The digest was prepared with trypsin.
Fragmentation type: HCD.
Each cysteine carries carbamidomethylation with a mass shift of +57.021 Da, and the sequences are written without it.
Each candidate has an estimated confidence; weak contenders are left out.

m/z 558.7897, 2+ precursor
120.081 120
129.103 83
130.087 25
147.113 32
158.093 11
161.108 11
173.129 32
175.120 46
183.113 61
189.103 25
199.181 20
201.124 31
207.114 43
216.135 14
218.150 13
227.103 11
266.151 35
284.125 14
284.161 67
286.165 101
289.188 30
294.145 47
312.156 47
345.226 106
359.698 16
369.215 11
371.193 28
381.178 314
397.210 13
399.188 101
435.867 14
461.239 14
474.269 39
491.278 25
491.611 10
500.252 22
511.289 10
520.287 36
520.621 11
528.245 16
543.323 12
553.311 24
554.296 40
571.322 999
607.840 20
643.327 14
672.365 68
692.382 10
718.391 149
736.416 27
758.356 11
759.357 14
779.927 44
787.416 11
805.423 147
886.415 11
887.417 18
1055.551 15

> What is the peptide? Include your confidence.
  [Gln->pyro-Glu]-QSISFPEGLR | high, 99%

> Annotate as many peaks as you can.
* 120.08 = immonium F
* 158.09 = y1-NH3
* 173.13 = int SI-CO
* 175.12 = y1
* 183.11 = int SI-H2O
* 201.12 = int SI
* 227.10 = int PE
* 284.13 = int PEG
* 284.16 = a3
* 286.17 = y5 2+
* 294.15 = b3-H2O
* 312.16 = b3
* 345.23 = y3
* 359.70 = y6 2+
* 371.19 = a4
* 381.18 = b4-H2O
* 397.21 = int PEGL
* 399.19 = b4
* 474.27 = y4
* 528.25 = b5-H2O
* 553.31 = y5-H2O
* 554.30 = y5-NH3
* 571.32 = y5
* 718.39 = y6
* 787.42 = y7-H2O
* 805.42 = y7